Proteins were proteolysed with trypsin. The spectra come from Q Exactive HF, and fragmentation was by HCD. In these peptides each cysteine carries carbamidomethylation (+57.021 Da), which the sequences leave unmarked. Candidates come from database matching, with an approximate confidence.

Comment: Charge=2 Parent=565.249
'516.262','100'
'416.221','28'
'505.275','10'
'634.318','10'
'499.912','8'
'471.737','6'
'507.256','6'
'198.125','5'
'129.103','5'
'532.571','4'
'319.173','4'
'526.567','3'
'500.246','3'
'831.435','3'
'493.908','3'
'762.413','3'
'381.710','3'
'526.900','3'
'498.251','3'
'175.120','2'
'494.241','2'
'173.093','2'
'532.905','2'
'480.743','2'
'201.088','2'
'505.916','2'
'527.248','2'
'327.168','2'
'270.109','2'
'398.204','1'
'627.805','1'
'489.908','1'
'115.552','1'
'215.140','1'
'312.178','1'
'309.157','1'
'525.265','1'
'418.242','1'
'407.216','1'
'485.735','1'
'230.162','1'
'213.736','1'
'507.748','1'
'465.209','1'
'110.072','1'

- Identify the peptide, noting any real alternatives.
  AES[Phospho]KESVGSR (99%)

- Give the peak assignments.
  173.093 -> a(2), 175.120 -> y(1), 201.088 -> b(2), 270.109 -> b(3)-H3PO4, 319.173 -> y(3), 381.710 -> y(7)++, 398.204 -> b(4)-H3PO4, 416.221 -> y(8)-H3PO4++, 418.242 -> y(4), 465.209 -> y(8)++, 480.743 -> y(9)-H3PO4++, 505.275 -> y(5), 516.262 -> parent-H3PO4++, 527.248 -> b(5)-H3PO4, 634.318 -> y(6), 762.413 -> y(7), 831.435 -> y(8)-H3PO4